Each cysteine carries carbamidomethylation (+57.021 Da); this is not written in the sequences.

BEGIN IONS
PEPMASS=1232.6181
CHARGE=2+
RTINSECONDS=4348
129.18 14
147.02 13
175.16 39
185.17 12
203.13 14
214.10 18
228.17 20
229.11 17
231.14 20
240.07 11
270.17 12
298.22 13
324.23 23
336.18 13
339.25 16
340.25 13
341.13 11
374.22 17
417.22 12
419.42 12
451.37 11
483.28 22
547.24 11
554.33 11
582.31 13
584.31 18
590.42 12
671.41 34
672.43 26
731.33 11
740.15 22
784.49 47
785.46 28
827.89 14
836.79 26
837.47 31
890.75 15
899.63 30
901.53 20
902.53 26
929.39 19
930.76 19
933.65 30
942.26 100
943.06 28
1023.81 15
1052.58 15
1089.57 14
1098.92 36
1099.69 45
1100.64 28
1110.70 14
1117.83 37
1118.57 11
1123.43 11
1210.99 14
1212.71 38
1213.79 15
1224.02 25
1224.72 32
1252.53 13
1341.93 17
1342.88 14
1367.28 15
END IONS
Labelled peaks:
175.16 y1
374.22 y3
584.31 y5
671.41 y6
784.49 y7
899.63 y8
1099.69 y10
1212.71 y11
740.15 y13++
942.26 y17++
1023.81 y18++
1117.83 y20++
231.14 b2
582.31 b5
929.39 b8
1123.43 b10
1252.53 b11
228.17 y2-H2O
203.13 a2
554.33 a5
901.53 a8
785.46 y7 M+1
1100.64 y10 M+1
1213.79 y11 M+1
Call: TEMGYPLHGHELSLDISPLQAR, probability 99%
Mods: none
Formula: C108H170N30O34S
Error: +0.0 ppm
Source protein: Aminomethyltransferase (gcvT, I7GD70)
Species: Mycolicibacterium smegmatis
Neutral mass: 2463.222 Da
Order not fixed by the main ion series: T1-E2, M3-G4, P6-H8, S13-L14, P18-L19, Q20-A21

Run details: Sample species: Mycolicibacterium smegmatis. Sample details: material: whole cells; medium: Middlebrook 7H9; time: mid-exponential phase (OD600 0.8); genotype: wild type. The protein sample was treated with trypsin for digestion. Instrument | Orbitrap Fusion. The fragment scans are low resolution (about ±0.5 m/z).